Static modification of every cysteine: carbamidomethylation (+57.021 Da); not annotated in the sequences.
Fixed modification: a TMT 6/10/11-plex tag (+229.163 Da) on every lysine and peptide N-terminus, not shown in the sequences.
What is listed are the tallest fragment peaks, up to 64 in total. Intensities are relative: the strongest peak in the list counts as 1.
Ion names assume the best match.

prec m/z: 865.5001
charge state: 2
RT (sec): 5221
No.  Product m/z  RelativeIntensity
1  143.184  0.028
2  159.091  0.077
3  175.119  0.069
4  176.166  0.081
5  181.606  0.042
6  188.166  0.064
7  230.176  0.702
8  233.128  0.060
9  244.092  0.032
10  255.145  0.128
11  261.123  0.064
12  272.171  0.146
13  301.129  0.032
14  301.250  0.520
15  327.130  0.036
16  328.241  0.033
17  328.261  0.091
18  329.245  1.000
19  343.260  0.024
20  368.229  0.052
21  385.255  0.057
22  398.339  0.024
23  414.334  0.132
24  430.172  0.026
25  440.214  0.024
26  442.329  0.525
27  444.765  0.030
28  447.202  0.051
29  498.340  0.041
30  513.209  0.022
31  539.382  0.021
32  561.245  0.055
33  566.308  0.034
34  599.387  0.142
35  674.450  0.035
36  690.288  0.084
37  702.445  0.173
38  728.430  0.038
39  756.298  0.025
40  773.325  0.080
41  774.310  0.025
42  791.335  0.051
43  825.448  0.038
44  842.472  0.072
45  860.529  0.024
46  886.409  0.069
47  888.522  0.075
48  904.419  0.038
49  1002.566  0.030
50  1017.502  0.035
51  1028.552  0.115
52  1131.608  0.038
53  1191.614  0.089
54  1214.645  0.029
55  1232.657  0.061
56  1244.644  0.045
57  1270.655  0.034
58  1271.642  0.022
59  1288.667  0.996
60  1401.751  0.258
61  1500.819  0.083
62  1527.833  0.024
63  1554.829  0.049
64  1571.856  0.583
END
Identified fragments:
- 159.091: immonium W
- 175.119: y1
- 233.128: PY-28 internal
- 244.092: NE internal
- 255.145: y2-17
- 261.123: PY internal
- 272.171: y2
- 301.129: WN internal
- 368.229: y3-17
- 385.255: y3
- 430.172: WNE internal
- 447.202: PYW internal
- 498.340: y4
- 561.245: PYWN internal
- 599.387: y5
- 690.288: PYWNE internal
- 702.445: b4
- 728.430: y6
- 791.335: PYWNET internal
- 825.448: y7-17
- 842.472: y7
- 888.522: b5
- 1002.566: b6
- 1028.552: y8
- 1131.608: b7
- 1191.614: y9
- 1214.645: b8-18
- 1232.657: b8
- 1270.655: y10-18
- 1271.642: y10-17
- 1288.667: y10
- 1401.751: y11
Peptide call: VIPYWNETILPR (confidence 99%)
Calculated monoisotopic mass: 1728.9766 Da | Share of listed intensity explained: 42% | From protein: 2,3-bisphosphoglycerate-dependent phosphoglycerate mutase (gpmA, P62709) | Position in protein: 161-172 | Organism: Escherichia coli | Neutral mass: 1728.986 Da

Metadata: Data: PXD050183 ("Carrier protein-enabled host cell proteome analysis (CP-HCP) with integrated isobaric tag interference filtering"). The biological material was derived from Escherichia coli. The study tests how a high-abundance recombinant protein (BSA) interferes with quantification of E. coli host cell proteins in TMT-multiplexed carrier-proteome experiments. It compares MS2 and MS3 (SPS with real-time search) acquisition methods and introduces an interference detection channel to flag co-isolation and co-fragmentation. Sample conditions: strain: DH5-alpha; material: cell lysate digest; medium: LB broth. Digestion protease: trypsin. Setup: Orbitrap Fusion, HCD.